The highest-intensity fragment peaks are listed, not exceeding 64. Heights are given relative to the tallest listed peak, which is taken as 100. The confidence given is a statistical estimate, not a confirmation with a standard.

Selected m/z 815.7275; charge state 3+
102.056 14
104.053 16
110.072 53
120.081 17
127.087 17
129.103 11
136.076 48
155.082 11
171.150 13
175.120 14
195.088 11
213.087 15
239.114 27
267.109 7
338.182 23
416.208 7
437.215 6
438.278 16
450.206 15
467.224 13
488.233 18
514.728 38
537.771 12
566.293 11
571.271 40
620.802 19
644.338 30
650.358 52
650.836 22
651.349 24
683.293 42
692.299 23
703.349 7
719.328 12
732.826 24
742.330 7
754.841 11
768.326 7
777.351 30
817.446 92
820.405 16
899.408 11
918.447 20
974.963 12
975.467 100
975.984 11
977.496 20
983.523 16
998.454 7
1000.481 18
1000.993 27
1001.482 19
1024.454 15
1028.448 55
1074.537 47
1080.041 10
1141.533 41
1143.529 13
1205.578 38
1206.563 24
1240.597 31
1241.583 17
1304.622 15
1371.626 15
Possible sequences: {"GAMRPEQEELVMVGTNHVEYR": "99%"}
PTMs: none; Monoisotopic mass: 2444.1577 Da; Intensity explained: 48%; Backbone bonds with an ion: 13 of 20; Organism: Homo sapiens; Measured neutral mass: 2444.161 Da; Order not fixed by the main ion series: G1-R4, P5-E8, T15-N16
Annotated peaks:
975.467  y8
1028.448  b9
110.072  imm H
136.076  imm Y
1074.537  y9
1141.533  b10
571.271  b10^2+
1205.578  y10
514.728  b9^2+
1240.597  b11
338.182  y2
918.447  y7
620.802  b11^2+
488.233  y8^2+
104.053  imm M
450.206  b8^2+
1371.626  b12
175.120  y1
102.056  imm E
467.224  y3
537.771  y9^2+
899.408  b8
566.293  y4
703.349  y5
416.208  b4

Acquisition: The biological material was derived from Homo sapiens. The protease here was trypsin. Fragmented by HCD.